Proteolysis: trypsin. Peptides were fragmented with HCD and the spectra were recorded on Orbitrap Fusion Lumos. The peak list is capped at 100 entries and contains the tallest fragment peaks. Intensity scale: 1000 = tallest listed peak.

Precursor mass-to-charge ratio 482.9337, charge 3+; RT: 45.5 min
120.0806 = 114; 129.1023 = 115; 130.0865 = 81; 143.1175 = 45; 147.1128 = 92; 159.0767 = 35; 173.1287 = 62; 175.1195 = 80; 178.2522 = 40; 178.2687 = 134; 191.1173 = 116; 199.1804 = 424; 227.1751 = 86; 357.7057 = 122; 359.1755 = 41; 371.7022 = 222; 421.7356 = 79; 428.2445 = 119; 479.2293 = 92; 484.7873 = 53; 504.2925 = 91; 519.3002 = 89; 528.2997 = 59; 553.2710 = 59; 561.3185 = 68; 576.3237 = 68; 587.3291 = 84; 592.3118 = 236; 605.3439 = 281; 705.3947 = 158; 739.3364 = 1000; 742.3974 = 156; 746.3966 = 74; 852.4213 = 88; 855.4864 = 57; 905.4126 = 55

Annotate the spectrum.
internal II-CO at 199.18, b5 at 605.34, y5 at 592.31, b6++ at 371.70, y6 at 705.39, b6 at 742.40, b7++ at 428.24, y1-H2O at 129.10, imm(F) at 120.08, y1 at 147.11, y4 at 479.23, b4 at 504.29, b9-H2O++ at 519.30, internal II at 227.18, b5-H2O at 587.33, y1-NH3 at 130.09, y7++ at 421.74, b10-H2O++ at 576.32, b9++ at 528.30, b7 at 855.49, b8++ at 484.79

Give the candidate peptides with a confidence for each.
#1 RISFTHIISNMK (prob. 99%)